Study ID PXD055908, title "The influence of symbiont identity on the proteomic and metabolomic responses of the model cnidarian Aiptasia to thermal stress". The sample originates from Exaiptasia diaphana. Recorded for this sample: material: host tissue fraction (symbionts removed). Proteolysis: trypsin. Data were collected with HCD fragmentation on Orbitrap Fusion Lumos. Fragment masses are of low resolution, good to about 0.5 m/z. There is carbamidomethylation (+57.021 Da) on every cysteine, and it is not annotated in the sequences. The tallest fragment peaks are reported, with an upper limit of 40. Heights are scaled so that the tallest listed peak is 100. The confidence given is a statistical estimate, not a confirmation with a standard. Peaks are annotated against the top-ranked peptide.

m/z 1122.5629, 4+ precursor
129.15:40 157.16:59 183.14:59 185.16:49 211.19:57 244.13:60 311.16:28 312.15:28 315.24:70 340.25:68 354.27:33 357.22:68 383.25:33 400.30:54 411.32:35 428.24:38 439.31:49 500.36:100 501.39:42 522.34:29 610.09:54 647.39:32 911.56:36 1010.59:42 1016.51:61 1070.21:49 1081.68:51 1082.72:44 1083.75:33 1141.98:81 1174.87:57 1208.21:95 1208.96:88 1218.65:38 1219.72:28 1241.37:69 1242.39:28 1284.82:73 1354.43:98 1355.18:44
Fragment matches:
y4: 500.36
y5: 647.39
y7: 911.56
y8: 1010.59
y9: 1081.68
y10: 1218.65
y10 2+: 610.09
y21 2+: 1284.82
y27 3+: 1070.21
y31 3+: 1208.21
y32 3+: 1241.37
y35 3+: 1354.43
b2: 185.16
b4: 357.22
b5: 428.24
y1-H2O: 129.15
a2: 157.16
y4 isotope: 501.39
y9 isotope: 1082.72
y10 isotope: 1219.72
Peptide matches:
  LAGDAPLEVTVVDELNSPVKCDIEEEEFGLHAVTYFPQKK	0.90
Elemental formula: C201H312N48O66S
Error: -0.6 ppm
Residues the ladder does not order: L1-A2, G3-D4, P6-E8, T10-D13, E14-V19, K20-L30, T34-Y35, P37-K40